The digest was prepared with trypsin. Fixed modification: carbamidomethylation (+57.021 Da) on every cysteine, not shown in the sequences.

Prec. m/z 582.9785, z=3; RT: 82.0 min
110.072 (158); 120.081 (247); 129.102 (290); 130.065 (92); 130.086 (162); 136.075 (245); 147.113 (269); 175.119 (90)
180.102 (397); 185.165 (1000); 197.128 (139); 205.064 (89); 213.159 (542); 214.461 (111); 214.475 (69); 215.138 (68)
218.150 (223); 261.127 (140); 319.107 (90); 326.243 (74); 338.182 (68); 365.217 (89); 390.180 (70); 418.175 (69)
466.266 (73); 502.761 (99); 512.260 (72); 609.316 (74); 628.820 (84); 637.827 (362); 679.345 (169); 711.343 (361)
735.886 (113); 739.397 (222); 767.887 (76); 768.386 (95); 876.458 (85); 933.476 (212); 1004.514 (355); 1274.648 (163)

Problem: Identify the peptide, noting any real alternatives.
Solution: LVIM(ox)GGGVAGHTTATFAK
Assignment confidence: 0.99
Other possibilities: none in contention

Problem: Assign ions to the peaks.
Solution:
110.072 immonium H
120.081 immonium F
129.102 y1-18
130.086 y1-17
147.113 y1
185.165 a2
205.064 int. M(ox)G
213.159 b2
218.150 y2
261.127 int. IM(ox)
319.107 int. M(ox)GGG
326.243 b3
365.217 y3
466.266 y4
502.761 y10(2+)
512.260 y16(3+)
609.316 y13(2+)
628.820 y14-18(2+)
637.827 y14(2+)
679.345 y15-64(2+)
711.343 y15(2+)
735.886 y16-64(2+)
739.397 y7
767.887 y16(2+)
768.386 y16(2+) M+1
876.458 y8
933.476 y9
1004.514 y10
1274.648 y14